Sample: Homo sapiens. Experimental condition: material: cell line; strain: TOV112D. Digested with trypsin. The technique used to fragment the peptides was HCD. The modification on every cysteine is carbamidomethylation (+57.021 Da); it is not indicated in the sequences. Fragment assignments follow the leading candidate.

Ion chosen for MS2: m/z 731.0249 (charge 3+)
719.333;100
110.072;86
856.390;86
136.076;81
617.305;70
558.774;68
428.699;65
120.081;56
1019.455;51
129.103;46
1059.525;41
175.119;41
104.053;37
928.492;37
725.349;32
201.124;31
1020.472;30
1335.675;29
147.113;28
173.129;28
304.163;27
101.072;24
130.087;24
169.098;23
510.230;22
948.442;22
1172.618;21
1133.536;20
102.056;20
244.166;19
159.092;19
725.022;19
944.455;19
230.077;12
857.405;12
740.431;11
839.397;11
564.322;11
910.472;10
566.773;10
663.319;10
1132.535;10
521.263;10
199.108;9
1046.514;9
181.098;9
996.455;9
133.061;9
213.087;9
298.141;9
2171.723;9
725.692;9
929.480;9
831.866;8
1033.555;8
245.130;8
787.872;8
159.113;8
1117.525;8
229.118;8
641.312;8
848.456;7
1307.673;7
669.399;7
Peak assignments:
- 175.119: y1 +R
- 304.163: y2 +E
- 719.333: y6
- 856.390: y7 +H
- 428.699: y7^2
- 1019.455: y8 +Y
- 510.230: y8^2
- 1132.535: y9 +L
- 566.773: y9^2
- 617.305: b5
- 928.492: b8 +IPT
- 1059.525: b9 +M
- 1172.618: b10 +L
- 1335.675: b11 +Y
- 944.455: b16^2
- 910.472: b8-18
- 521.263: b9-18^2
- 1307.673: a11
- 725.022: prec-18^3
- 725.349: prec-17^3
- 181.098: internal-TP-18
- 199.108: internal-TP
- 201.124: internal-DI-28
- 213.087: internal-PD
- 229.118: internal-DI
- 245.130: internal-ML
- 101.072: Q immonium
- 102.056: E immonium
- 104.053: M immonium
- 110.072: H immonium
- 120.081: F immonium
- 136.076: Y immonium
First choice: RFTPDIPTMLYHGTQEER (prob. 0.90)
Modifications: none; Calculated mass: 2190.0528 Da; Mass error: +0.0 ppm; Source protein: Lymphoid-specific helicase (HELLS, Q9NRZ9); Organism: Homo sapiens; Measured neutral mass: 2190.053 Da; Order not fixed by the main ion series: R1-D5, I6-T8, G13-E16